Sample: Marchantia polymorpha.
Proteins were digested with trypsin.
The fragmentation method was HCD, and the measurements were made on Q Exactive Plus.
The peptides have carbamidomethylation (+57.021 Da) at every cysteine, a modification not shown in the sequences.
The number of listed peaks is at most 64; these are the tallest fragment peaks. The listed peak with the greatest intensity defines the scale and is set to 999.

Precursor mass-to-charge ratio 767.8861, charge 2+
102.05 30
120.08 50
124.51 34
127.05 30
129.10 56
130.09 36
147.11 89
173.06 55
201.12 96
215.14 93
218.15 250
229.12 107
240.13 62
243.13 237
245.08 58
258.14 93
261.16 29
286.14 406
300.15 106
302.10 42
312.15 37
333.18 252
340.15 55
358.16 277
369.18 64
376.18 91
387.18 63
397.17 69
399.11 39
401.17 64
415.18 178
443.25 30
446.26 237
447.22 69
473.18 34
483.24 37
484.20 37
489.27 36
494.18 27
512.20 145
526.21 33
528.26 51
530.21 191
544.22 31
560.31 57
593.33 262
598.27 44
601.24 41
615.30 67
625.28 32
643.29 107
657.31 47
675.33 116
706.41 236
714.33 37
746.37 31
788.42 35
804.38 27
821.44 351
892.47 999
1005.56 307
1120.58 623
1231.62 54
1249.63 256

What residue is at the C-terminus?
K = lysine.

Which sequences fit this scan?
- GDLEDIADLFLDAK (high)

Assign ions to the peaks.
102.05 immonium E, 120.08 immonium F, 129.10 y1-H2O, 130.09 y1-NH3, 147.11 y1, 173.06 b2, 201.12 y2-NH3, 215.14 LE-CO internal, 218.15 y2, 229.12 DL internal, 243.13 LE internal, 245.08 ED internal, 258.14 a3, 261.16 LF internal, 286.14 b3, 300.15 DIA internal, 333.18 y3, 340.15 DLE-H2O internal, 358.16 DLE internal, 376.18 DLF internal, 387.18 a4, 397.17 b4-H2O, 415.18 b4, 446.26 y4, 447.22 ADLF internal, 473.18 DLED internal, 489.27 DLFL internal, 512.20 b5-H2O, 530.21 b5, 593.33 y5, 615.30 a6, 625.28 b6-H2O, 643.29 b6, 706.41 y6, 714.33 b7, 821.44 y7, 892.47 y8, 1005.56 y9, 1120.58 y10, 1231.62 y11-H2O, 1249.63 y11

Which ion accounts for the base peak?
m/z: 892.47 | Ion: y8 | Description: the last 8 residues (ADLFLDAK), charge 1+

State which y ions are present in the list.
y1, y2, y3, y4, y5, y6, y7, y8, y9, y10 and y11.

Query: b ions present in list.
b2, b3, b4, b5, b6 and b7.